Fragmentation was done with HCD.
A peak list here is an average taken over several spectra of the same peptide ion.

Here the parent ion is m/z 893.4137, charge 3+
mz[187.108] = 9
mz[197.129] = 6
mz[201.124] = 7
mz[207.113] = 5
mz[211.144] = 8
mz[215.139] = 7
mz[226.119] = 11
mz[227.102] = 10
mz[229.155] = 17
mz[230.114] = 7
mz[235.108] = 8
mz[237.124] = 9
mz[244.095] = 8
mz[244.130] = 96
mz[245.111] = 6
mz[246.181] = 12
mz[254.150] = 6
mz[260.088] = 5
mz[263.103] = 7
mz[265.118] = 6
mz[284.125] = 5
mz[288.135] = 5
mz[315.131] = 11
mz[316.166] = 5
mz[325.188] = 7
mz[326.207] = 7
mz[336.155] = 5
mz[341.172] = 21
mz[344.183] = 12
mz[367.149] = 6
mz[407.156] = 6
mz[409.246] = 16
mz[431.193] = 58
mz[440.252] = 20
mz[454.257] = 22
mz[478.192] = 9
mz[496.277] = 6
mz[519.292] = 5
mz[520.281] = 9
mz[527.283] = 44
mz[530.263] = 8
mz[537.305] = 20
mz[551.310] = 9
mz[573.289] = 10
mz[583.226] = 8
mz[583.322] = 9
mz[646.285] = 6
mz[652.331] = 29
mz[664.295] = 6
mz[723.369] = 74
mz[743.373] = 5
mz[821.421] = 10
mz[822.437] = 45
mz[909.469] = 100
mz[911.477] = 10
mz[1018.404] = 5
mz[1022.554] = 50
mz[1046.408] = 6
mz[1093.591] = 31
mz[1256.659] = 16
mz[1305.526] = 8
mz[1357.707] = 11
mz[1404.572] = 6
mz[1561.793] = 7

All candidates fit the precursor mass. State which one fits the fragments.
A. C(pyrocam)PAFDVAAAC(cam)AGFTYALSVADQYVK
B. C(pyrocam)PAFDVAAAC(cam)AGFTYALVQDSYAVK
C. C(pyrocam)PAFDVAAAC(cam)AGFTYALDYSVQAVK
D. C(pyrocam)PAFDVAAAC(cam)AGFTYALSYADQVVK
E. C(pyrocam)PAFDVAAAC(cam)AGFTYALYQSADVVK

A: C(pyrocam)PAFDVAAAC(cam)AGFTYALSVADQYVK.

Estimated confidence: very strong
Peak assignments: 909.47 y8, 723.37 y6, 431.19 internal-PAFD, 1022.55 y9, 822.44 y7, 1093.59 y10, 652.33 y5, 537.31 y4, 229.16 y2-NH3, 1256.66 y11, 409.25 y3, 246.18 y2, 1357.71 y12, 315.13 internal-ADQ, 478.19 internal-ADQY, 520.28 y4-NH3, 187.11 internal-SV, 237.12 internal-TY-CO, 235.11 internal-YA, 530.26 internal-PAFDV, 244.10 internal-DQ, 1561.79 y14, 263.10 internal-FD, 201.12 internal-LS, 1046.41 b10, 265.12 internal-TY, 1404.57 b14-H2O, 407.16 internal-DQY, 316.17 internal-PAF, 336.16 internal-TYA, 519.29 y4-H2O, 1018.40 a10, 207.11 internal-YA-CO